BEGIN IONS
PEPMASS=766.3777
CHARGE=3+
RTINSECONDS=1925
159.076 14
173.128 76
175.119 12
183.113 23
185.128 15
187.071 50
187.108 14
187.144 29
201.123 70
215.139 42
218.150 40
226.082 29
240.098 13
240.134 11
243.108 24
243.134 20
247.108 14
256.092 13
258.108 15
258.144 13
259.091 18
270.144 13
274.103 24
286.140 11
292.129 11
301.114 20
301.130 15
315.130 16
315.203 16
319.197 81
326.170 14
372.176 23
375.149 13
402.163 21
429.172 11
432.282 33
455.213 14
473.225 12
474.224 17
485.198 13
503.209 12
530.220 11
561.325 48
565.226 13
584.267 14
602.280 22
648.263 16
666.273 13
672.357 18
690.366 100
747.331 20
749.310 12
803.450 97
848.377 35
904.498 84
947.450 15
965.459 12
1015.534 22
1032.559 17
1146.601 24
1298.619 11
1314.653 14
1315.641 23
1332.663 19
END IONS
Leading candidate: VTSGEQYTVGENQTIEEITAK
Probability: 0.99
Modifications: none
Calculated mass: 2296.1071 Da
Explained intensity: 85%
Bond coverage: 13 of 20
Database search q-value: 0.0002
From protein: von Willebrand factor type A domain protein (RIL182_02788, C7GEF2)
Location: 193-213
Organism: Roseburia intestinalis
Neutral mass: 2296.111 Da
Order not fixed by the main ion series: V1-T2, S3-E5, Y7-V9, G10-E11, A20-K21
Peak labels: 159.076 [int(GE-CO)], 173.128 [a2], 183.113 [b2-H2O], 187.071 [int(GE)], 187.144 [int(TI-CO)], 201.123 [b2], 215.139 [int(TI)], 218.150 [y2], 240.098 [int(EQ-H2O)], 240.134 [int(TVG-H2O)], 243.108 [int(NQ)], 243.134 [int(IE)], 256.092 [int(SGE-H2O)], 258.108 [int(EQ)], 258.144 [int(TVG)], 259.091 [int(EE)], 270.144 [b3-H2O], 274.103 [int(SGE)], 286.140 [int(VGE)], 292.129 [int(QY)], 301.114 [int(GEN)], 315.130 [int(GEQ)], 319.197 [y3], 372.176 [int(IEE)], 375.149 [int(TSGE)], 402.163 [int(SGEQ)], 429.172 [int(GENQ)], 432.282 [y4], 473.225 [int(TIEE)], 474.224 [b5], 561.325 [y5], 584.267 [b6-H2O], 602.280 [b6], 672.357 [y6-H2O], 690.366 [y6], 747.331 [b7-H2O], 803.450 [y7], 848.377 [b8-H2O], 904.498 [y8], 947.450 [b9-H2O], 965.459 [b9], 1015.534 [y9-NH3], 1032.559 [y9], 1146.601 [y10], 1314.653 [y12-H2O], 1315.641 [y12-NH3], 1332.663 [y12]

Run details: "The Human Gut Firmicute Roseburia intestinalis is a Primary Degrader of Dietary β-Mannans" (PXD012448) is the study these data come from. Derived from Roseburia intestinalis L1-82. Conditions of this sample: strain: L1-82; genome: PRJNA30005; medium: YCFA with 0.5% acetylated galactoglucomannan; time: mid-exponential phase. Digestion: trypsin. Fragmentation was carried out by HCD, with Q Exactive as the instrument.